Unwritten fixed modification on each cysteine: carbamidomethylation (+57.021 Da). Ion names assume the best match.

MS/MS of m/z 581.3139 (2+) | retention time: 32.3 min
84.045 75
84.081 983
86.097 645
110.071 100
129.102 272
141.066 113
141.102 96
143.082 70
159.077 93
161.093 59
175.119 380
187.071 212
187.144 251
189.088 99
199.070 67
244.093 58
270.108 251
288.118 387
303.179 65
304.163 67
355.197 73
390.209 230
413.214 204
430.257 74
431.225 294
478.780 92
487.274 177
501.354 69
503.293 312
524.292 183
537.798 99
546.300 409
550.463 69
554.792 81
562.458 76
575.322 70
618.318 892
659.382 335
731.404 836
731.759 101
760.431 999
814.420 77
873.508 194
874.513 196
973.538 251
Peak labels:
* 175.12 = y1
* 303.18 = y3
* 390.21 = y4
* 503.29 = y5
* 618.32 = y6
* 731.40 = y7
* 973.54 = y8
* 487.27 = y8 2+
* 537.80 = y9 2+
* 189.09 = b2
* 431.23 = b3
* 413.21 = b3-H2O
* 161.09 = a2
* 86.10 = Imm-L/I
Sequences that fit:
1. STK[GG]IDLSGAR, confident
Calculated monoisotopic mass: 1160.6149 Da; Precursor mass error: -1.5 ppm; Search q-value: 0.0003; Observed mass: 1160.613 Da

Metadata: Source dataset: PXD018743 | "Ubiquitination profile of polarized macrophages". Sample organism: Mus musculus. Experimental condition: material: macrophages; treatment: vehicle (PBS); extract: K-ε-GG ubiquitin remnant peptide enrichment. Protease: trypsin. Fragment spectra were generated by HCD and measured on Q Exactive.